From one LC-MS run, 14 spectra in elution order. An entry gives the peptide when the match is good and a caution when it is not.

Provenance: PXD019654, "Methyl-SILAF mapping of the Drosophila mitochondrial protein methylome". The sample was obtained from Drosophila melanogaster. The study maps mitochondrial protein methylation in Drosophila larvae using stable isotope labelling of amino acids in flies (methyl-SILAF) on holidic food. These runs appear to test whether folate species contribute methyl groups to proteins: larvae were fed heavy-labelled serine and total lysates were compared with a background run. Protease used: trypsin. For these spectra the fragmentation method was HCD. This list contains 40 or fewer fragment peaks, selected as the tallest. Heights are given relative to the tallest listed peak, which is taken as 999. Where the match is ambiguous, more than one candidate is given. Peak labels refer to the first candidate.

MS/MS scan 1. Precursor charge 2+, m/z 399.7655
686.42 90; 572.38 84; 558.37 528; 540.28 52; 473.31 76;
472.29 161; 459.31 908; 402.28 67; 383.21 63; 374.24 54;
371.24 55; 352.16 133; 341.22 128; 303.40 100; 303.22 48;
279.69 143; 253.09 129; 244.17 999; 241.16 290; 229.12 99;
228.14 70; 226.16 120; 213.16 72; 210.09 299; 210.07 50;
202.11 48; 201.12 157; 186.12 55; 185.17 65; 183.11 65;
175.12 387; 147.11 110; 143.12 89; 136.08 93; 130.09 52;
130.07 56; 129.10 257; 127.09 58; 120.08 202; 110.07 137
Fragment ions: y1 +R 175.12, y2 +K 303.22, y3 +V 402.28, y4 +G 459.31, y5 +V 558.37, y5^2+ 279.69, b2 +(+27.99)-VL 241.16, a2 213.16
Matches:
* (+27.99)-VLVGVKR 0.85
Mass error: +5.2 ppm
Backbone bonds with an ion: 5 of 6
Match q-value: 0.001
Stretches of unproven order: V1-L2

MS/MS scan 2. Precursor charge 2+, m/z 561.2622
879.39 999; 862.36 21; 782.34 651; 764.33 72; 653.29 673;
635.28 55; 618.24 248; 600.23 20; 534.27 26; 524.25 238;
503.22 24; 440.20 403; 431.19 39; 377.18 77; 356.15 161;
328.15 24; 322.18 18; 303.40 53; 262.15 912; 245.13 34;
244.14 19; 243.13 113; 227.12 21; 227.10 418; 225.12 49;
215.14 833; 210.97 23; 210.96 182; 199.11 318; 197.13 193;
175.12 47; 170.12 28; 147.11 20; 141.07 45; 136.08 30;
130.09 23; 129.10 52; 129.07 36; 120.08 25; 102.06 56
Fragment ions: y1 +R 175.12, y2 +S 262.15, y3 +D 377.18, y4 +F 524.25, y5 +E 653.29, y6 +E 782.34, y7 +P 879.39, y7^2+ 440.20, b2 +EL 243.13, y2-18 244.14, y2-17 245.13, y5-18 635.28, y6-18 764.33, y7-17 862.36, y7-18^2+ 431.19, b2-18 225.12, b3-18 322.18, a1 102.06, a2 215.14, internal PE-28 199.11, internal PE 227.10, internal PEE 356.15, internal PEEF 503.22, internal PEEFD 618.24, imm. F 120.08
Matches:
* ELPEEFDSR 0.99
Mass error: +5.5 ppm
Backbone bonds with an ion: 7 of 8
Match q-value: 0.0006
Peptide ends: one end was not made by the enzyme
Stretches of unproven order: E1-L2

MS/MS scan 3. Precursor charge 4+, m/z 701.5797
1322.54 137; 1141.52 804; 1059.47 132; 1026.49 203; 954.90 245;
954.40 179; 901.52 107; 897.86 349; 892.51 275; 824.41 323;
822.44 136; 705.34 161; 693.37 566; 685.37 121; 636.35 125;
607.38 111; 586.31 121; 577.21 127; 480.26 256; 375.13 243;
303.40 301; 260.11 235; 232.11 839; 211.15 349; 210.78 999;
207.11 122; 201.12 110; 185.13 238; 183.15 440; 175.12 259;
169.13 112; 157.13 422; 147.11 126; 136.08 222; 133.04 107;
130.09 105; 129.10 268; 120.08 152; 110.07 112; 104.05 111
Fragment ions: y1 +R 175.12, y5 705.34, y11 1322.54, y15^2+ 897.86, y16^2+ +I 954.40, y18^2+ +PI 1059.47, b2 +AI 185.13, b7 586.31, b8 +V 685.37, a2 157.13, imm. M 104.05, imm. H 110.07, imm. C(cam) 133.04, imm. Y 136.08, y16^2+ 13C 954.90
Matches:
* AIMAAAGVPIIN(+0.98)GYHGDDQSDEC(+57.02)LQR selected as M+1 0.90
Backbone bonds with an ion: 8 of 25
Stretches of unproven order: A1-I2, M3-G7, P9-I10, N12-H15, G16-D21, E22-Q25

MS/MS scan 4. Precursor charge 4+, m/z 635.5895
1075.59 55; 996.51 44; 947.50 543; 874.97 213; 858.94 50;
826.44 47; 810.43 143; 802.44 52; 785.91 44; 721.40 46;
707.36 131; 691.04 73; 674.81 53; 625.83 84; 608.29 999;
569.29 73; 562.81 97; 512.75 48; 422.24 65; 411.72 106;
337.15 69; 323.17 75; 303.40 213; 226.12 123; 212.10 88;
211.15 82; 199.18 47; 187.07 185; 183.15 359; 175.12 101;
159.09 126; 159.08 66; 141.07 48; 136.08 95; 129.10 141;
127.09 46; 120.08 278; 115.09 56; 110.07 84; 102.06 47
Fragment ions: y1 +R 175.12, y6 721.40, y8 +PE 947.50, y9 +K 1075.59, y14^2+ 826.44, y15^2+ +P 874.97, y18^3+ +PPQ 691.04, b2 +EG 187.07, b4-18 337.15, a1 102.06, a2 159.08, internal GAP 226.12, internal PPQ 323.17, internal QPPV 422.24, imm. H 110.07, imm. F 120.08, imm. W 159.09
Matches:
* EGAPIPPQPPVGHWKPEASQFLR selected as M+1 0.90
Backbone bonds with an ion: 8 of 22
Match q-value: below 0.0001
Stretches of unproven order: E1-G2, A3-I5, P6-Q8, P10-W14, P16-E17, A18-L22

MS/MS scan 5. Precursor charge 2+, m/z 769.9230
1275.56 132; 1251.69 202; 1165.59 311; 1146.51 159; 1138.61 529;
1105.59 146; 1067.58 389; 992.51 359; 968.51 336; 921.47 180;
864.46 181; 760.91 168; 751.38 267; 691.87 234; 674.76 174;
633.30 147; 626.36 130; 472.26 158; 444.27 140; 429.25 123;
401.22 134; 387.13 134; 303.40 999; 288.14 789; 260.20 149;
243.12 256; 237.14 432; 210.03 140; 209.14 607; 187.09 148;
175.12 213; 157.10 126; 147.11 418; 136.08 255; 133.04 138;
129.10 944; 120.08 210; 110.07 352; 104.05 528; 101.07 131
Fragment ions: y1 +K 147.11, y2 +L 260.20, y8 968.51, y9 +V 1067.58, y10 +A 1138.61, y11 +L 1251.69, y11^2+ 626.36, y12^2+ +M 691.87, b2 +GV 157.10, b3 +M 288.14, b4 +L 401.22, b5 +A 472.26, b11 1165.59, a2 129.10, a5 444.27, parent-18^2+ 760.91, imm. M 104.05
Matches:
* GVMLAVETVKDNLK, carrying a sodium ion in place of a proton (+21.982 Da) at an undetermined site 0.90

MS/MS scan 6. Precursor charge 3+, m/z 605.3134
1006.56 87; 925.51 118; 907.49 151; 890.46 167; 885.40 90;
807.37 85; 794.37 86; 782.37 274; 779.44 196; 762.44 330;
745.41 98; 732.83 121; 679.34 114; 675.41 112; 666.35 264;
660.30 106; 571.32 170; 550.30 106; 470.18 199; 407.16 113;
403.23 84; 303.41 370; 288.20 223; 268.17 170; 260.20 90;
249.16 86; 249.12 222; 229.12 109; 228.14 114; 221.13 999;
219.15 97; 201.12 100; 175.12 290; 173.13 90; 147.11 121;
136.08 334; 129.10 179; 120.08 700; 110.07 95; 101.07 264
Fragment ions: y1 +K 147.11, y2 +L 260.20, y5 +YQD 666.35, y6 +I 779.44, y7 +Q 907.49, y8 +V 1006.56, b6 660.30, b7 +F 807.37, y1-18 129.10, y7-17 890.46, internal YQD 407.16, imm. Q 101.07, imm. F 120.08, imm. Y 136.08
Matches:
* STQSQQFVQIYQDLK selected as M+1 0.99
Backbone bonds with an ion: 7 of 14
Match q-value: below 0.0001
Stretches of unproven order: S1-Q6, Y11-D13

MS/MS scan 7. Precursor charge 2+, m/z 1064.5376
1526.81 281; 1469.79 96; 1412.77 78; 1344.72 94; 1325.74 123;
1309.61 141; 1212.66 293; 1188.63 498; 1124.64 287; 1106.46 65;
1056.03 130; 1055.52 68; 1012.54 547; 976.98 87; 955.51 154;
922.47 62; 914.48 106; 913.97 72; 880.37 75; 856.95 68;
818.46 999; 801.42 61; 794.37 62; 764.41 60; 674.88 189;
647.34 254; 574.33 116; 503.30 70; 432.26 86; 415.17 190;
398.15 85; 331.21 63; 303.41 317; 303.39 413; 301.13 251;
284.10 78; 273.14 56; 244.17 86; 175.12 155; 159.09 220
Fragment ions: y1 +R 175.12, y3 +GV 331.21, y4 +T 432.26, y5 +A 503.30, y6 +A 574.33, y8 +PF 818.46, y9 +H 955.51, y10 +G 1012.54, y12 +SI 1212.66, y13 +L 1325.74, y14 +S 1412.77, y15 +G 1469.79, y16 +G 1526.81, y17^2+ +W 856.95, y18^2+ +N 913.97, b2 +WN 301.13, b3 +N 415.17, b12 1309.61, b19^2+ 976.98, y8-17 801.42, b2-17 284.10, b3-17 398.15, a2 273.14, parent-17^2+ 1055.52, imm. W 159.09, y18^2+ 13C 914.48, parent-17^2+ 13C 1056.03
Matches:
* WNNWGGSLSIGHPFAATGVR selected as M+1 0.99
Backbone bonds with an ion: 15 of 19
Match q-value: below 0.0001
Stretches of unproven order: W1-N2, S9-I10, P13-F14, G18-V19

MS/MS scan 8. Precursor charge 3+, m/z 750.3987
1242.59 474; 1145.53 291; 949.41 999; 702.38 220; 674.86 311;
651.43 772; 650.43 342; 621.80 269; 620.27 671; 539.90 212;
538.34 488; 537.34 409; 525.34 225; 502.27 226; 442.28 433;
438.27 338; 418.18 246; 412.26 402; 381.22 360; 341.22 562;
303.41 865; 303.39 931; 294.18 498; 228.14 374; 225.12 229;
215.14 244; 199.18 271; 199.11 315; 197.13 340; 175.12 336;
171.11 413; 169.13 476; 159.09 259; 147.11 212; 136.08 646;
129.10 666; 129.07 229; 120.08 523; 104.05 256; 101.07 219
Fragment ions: y1 +R 175.12, y5 620.27, y8 +PTM 949.41, y10 +PV 1145.53, y11 +P 1242.59, y11^2+ 621.80, b3 +IIN 341.22, b5 +LA 525.34, a2 199.18, internal PPV 294.18, internal PSPV 381.22, internal INLA 412.26, imm. M 104.05
Matches:
* IINLAPSPVTPPVPTMPGMC(+57.02)R selected as M+1 0.90
Backbone bonds with an ion: 7 of 20
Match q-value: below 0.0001
Stretches of unproven order: I1-N3, L4-A5, P6-T10, P12-V13, P14-M16, P17-C20

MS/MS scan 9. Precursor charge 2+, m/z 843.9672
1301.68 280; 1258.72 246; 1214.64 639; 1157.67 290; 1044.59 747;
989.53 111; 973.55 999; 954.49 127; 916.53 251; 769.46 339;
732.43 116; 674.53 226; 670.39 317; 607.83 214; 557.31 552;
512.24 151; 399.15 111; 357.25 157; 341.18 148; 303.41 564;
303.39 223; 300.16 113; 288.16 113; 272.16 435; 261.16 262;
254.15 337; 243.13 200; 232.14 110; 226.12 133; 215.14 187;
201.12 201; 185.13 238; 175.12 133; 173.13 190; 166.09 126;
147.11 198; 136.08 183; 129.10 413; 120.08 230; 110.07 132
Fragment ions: y1 +R 175.12, y2 +G 232.14, y5 +PVE 557.31, y6 +L 670.39, y7 +V 769.46, y8 +F 916.53, y9 +G 973.55, y10 +A 1044.59, y11 +L 1157.67, y12 +T 1258.72, b2 +IE 243.13, b3 +G 300.16, b5-18 512.24, a2 215.14, a3 272.16, internal LA 185.13, imm. F 120.08
Matches:
* IEGETLAGFVLPVEGR 0.90
Mass error: +12.4 ppm
Backbone bonds with an ion: 12 of 15
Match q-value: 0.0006
Stretches of unproven order: I1-E2, P12-E14

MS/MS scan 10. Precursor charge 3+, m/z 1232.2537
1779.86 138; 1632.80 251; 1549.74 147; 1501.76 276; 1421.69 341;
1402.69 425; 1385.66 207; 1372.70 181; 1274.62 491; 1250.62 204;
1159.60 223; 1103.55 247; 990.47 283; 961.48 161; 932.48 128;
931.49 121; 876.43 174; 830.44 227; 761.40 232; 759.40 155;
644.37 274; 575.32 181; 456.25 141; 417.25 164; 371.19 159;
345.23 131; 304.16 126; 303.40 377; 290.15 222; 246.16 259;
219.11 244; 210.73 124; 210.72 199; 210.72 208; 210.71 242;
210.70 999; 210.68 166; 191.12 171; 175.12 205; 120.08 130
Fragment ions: y1 +R 175.12, y2 +A 246.16, y3 +V 345.23, y5 +TE 575.32, y6 +W 761.40, y7 +D 876.43, y8 +N 990.47, y9 +L 1103.55, y10 +F 1250.62, y12 +GN 1421.69, y13 +Q 1549.74, b2 +AF 219.11, b3 +A 290.15, a2 191.12, imm. F 120.08
Matches:
* AFAAGADIKEM(+15.99)VGNTYSQC(+57.02)IQGNFLNDWTEVAR selected as M+2 0.85
Backbone bonds with an ion: 13 of 32
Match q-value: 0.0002
Stretches of unproven order: A1-F2, A4-I20, G22-N23, T29-E30

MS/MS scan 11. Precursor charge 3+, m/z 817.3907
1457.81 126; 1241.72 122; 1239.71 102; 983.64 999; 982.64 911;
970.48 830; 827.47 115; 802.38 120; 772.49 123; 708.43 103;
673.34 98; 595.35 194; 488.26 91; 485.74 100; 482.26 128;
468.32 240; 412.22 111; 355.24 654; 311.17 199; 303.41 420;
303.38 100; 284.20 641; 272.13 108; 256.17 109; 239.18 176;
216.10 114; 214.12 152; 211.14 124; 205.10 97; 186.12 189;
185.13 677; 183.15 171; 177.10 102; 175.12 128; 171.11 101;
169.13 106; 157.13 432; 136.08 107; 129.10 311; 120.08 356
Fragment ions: y1 +R 175.12, y4 +ANQ 488.26, y6 +NA 673.34, y7 +E 802.38, y9 +PA 970.48, y9^2+ 485.74, b2 +NV 214.12, a2 186.12, imm. F 120.08
Matches:
* NVFQPMGWDSFGLPAENAANQR selected as M+1 0.90
Backbone bonds with an ion: 6 of 21
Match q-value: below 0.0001
Stretches of unproven order: N1-V2, F3-L13, P14-A15, N17-A18, A19-Q21

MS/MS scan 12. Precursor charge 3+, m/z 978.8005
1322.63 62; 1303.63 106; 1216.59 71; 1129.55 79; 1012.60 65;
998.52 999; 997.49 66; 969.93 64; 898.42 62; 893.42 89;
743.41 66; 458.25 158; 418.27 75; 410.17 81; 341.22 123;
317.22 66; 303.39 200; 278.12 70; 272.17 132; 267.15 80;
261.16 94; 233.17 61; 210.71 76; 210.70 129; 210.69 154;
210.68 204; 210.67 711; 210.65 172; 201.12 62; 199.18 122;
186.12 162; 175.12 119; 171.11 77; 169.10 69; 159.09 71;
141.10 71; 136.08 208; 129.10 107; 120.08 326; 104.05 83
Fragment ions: y1 +R 175.12, y2 +P 272.17, y3 +W 458.25, y5 +WV 743.41, y8 +PAS 998.52, y9 +M 1129.55, y10 +S 1216.59, y11 +S 1303.63, internal PA-28 141.10, internal PA 169.10, internal YN 278.12, imm. M 104.05, imm. F 120.08, imm. Y 136.08, imm. W 159.09
Matches:
* W(+15.99)LENQLYNFNYESSMPASWVWPR selected as M+1 0.80

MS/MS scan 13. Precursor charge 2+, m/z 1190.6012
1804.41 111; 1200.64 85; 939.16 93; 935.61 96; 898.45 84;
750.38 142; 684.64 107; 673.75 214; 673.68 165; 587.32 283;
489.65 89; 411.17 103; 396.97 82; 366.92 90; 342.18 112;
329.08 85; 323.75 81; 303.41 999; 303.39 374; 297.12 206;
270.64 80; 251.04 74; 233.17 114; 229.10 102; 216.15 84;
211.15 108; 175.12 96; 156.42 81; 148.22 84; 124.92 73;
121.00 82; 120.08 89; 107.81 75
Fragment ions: y1 +R 175.12, y5 587.32, y6 +Y 750.38, b2 +IP 211.15, b3 +M 342.18, imm. F 120.08
Matches:
* IPMMFGGTSFEGLLFYPEVSR selected as M+2 0.85
Backbone bonds with an ion: 5 of 20
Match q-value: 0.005
Stretches of unproven order: I1-P2, M4-F15, P17-S20

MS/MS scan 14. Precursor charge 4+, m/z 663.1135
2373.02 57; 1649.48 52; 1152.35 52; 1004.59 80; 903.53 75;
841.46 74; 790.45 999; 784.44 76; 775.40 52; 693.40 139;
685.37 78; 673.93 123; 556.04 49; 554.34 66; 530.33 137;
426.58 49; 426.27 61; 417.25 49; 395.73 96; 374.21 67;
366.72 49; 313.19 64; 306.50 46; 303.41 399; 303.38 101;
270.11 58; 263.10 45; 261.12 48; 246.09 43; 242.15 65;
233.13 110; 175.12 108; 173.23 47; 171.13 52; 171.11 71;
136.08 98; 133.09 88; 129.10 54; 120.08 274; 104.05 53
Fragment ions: y1 +R 175.12, y3 +LE 417.25, y4 +L 530.33, y5 +Y 693.40, y6 +P 790.45, y6^2+ 395.73, y7 +I 903.53, y8 +T 1004.59, b2 +IG 171.11, b5 +IAA 426.27, b6 +Q 554.34, b7 +M 685.37, b8 +V 784.44, b9 +G 841.46, internal PY-28 233.13, internal GIA 242.15, internal PY 261.12, internal FD 263.10, internal LAQ 313.19, internal IPY 374.21, imm. M 104.05, imm. F 120.08, imm. Y 136.08
Matches:
* IGIAAQMVGLAQGTFDATIPYLLER selected as M+1 0.98
Backbone bonds with an ion: 13 of 24
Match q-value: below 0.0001
Stretches of unproven order: I1-G2, I3-A5, L10-A17, L23-E24